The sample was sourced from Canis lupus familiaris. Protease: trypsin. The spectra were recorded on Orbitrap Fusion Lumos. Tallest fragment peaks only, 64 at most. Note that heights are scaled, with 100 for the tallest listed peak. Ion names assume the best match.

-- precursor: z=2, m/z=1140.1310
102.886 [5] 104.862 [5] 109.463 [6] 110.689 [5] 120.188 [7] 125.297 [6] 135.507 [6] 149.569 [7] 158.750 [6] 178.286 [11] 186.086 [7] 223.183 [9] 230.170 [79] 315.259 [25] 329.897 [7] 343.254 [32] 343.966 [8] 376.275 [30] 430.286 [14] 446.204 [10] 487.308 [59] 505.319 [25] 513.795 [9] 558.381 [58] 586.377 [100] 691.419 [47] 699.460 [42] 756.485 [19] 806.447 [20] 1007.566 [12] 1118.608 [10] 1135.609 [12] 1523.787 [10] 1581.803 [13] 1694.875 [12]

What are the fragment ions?
- 376.275: y1
- 505.319: y2
- 691.419: y4
- 806.447: y5
- 1135.609: y8
- 1523.787: y11
- 343.254: b1
- 430.286: b2
- 487.308: b3
- 586.377: b4
- 699.460: b5
- 756.485: b6
- 315.259: a1
- 558.381: a4
- 446.204: int(GPYQ)
- 230.170: cleaved tag

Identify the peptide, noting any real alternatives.
[+229.1629]-ISGVIGPYQETVDSVEK[+229.1629], almost certain, 99%